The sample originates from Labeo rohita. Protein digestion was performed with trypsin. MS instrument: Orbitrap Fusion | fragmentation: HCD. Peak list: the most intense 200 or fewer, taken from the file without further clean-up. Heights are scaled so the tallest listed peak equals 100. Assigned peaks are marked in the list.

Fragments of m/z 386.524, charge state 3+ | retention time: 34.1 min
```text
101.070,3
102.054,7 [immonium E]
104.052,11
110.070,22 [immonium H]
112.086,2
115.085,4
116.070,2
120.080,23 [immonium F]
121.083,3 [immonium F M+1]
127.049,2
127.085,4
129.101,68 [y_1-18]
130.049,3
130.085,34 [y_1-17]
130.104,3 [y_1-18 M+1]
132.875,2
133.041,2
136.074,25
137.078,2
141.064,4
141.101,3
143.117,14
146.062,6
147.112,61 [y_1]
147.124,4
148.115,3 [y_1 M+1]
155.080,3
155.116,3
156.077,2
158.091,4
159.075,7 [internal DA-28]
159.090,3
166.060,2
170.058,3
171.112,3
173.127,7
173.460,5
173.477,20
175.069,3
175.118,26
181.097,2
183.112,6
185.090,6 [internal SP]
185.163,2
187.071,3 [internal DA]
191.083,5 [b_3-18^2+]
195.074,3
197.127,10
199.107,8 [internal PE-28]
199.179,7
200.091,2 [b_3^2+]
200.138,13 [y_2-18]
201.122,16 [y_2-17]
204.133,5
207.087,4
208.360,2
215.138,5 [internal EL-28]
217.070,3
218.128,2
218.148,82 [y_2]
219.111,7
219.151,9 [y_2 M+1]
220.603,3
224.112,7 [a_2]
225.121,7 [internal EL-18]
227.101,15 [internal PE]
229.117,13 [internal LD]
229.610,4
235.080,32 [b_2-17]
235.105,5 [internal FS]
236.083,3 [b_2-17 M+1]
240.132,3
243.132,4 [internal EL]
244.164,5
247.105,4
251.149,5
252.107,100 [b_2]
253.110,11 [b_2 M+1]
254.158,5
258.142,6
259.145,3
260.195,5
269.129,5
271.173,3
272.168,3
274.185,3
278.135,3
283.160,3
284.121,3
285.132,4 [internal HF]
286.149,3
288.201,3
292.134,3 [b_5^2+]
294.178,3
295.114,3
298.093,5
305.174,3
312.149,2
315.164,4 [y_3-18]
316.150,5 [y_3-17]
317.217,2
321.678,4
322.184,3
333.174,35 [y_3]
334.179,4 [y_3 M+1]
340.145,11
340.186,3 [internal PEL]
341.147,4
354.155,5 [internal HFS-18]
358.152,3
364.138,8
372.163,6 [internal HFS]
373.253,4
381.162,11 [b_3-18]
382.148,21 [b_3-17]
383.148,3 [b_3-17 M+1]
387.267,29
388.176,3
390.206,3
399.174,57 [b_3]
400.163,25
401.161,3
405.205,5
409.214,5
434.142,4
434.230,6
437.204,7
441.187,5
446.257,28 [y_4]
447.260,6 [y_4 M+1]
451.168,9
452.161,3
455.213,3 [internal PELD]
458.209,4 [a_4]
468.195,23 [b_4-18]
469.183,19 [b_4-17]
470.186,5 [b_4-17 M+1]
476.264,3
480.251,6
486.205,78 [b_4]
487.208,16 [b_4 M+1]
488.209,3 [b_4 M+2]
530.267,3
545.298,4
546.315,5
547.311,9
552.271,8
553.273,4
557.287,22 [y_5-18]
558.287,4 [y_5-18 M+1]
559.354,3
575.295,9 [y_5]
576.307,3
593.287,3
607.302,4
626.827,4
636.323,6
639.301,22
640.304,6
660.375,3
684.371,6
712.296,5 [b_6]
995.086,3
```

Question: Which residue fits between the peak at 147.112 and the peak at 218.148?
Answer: The residue mass of alanine (A) is 71.037, which matches the gap of 71.036.

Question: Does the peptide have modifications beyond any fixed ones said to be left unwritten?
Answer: Nope.

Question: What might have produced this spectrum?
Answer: NHFSPELDAK
Certainty: 0.99

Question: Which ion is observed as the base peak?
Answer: What appears at m/z 252.107 is b_2, namely the first 2 residues (NH), charge 1+.

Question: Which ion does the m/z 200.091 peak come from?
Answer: What appears at m/z 200.091 is b_3^2+, namely the first 3 residues (NHF), charge 2+.

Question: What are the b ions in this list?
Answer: b2, b3, b4, b5 and b6.

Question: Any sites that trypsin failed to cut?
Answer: No site was missed.